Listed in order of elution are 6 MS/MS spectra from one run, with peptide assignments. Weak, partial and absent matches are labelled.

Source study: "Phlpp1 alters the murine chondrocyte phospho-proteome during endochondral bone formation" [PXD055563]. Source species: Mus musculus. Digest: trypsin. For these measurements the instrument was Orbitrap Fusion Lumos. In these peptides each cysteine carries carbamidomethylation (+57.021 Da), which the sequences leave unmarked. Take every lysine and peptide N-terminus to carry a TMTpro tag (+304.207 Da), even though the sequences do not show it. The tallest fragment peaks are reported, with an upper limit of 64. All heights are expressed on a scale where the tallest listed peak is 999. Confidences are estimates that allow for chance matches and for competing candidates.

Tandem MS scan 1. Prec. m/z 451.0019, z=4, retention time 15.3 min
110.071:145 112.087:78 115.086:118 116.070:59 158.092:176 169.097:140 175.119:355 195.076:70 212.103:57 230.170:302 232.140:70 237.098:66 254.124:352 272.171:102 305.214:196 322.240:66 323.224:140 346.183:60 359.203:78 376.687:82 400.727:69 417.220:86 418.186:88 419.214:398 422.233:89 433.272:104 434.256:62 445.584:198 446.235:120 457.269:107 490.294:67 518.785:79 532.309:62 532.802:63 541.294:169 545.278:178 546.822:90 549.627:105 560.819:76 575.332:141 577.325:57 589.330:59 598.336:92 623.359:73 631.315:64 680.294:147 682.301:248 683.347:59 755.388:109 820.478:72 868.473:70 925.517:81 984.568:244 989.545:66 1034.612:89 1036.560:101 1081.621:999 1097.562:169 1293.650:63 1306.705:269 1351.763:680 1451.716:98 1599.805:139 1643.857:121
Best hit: unknown
Measured neutral mass: 1799.978 Da

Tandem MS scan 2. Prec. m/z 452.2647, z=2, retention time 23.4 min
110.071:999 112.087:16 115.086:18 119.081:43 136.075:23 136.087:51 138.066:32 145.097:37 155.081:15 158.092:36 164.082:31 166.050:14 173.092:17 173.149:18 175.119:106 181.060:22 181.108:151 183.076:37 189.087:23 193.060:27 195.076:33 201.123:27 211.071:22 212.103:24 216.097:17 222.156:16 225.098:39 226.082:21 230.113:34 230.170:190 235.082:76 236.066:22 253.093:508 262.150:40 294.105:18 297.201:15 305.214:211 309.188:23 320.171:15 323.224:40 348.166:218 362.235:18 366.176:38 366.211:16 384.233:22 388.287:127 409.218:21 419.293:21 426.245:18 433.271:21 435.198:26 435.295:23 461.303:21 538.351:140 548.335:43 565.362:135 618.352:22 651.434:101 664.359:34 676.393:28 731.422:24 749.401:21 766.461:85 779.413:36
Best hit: no confident match
Measured neutral mass: 902.515 Da

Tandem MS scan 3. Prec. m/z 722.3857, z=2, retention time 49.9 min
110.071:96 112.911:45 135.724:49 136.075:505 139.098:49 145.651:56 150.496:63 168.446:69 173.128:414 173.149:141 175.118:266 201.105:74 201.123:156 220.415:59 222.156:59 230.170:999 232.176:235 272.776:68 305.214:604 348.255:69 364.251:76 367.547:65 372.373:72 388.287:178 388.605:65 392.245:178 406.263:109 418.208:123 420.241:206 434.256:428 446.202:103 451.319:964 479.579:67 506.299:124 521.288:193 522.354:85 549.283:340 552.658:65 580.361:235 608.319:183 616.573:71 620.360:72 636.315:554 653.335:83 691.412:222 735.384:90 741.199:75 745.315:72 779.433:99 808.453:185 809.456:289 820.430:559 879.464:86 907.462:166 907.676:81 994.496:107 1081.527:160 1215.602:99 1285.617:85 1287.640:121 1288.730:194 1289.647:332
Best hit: DESPMEK
Estimated confidence: 35%
Measured neutral mass: 1442.757 Da
Peak labels: 451.32 y1, 580.36 y2, 808.45 y4, 420.24 b1, 549.28 b2, 636.32 b3, 392.25 a1, 521.29 a2, 608.32 a3, 305.21 tag ion

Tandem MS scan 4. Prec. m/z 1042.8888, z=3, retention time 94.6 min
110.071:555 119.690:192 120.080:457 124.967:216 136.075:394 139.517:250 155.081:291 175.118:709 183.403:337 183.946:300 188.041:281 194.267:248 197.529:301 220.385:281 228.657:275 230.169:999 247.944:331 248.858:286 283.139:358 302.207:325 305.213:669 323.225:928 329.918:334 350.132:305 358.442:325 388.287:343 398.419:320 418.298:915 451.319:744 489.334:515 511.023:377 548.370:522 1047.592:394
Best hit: no reliable match
Measured neutral mass: 3125.645 Da

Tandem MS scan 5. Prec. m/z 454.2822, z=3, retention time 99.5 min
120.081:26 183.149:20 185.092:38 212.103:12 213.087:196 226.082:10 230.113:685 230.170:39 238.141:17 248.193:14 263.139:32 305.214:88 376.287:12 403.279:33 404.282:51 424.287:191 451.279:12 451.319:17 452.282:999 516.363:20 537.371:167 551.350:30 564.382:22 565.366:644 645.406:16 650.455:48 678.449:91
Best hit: no peptide assigned
Measured neutral mass: 1359.825 Da

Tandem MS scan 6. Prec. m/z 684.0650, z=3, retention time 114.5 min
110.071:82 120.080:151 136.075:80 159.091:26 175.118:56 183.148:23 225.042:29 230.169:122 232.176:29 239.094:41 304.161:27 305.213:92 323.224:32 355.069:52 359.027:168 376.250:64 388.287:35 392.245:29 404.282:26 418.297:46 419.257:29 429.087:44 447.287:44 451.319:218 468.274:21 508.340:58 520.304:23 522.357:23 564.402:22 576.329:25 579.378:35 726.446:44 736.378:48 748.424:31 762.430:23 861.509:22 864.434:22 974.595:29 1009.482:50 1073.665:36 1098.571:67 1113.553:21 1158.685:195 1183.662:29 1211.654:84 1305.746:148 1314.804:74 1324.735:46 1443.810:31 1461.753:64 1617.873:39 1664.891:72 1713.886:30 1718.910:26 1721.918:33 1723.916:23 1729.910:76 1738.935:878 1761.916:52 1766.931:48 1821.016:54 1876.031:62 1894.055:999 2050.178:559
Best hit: not identified
Measured neutral mass: 2049.173 Da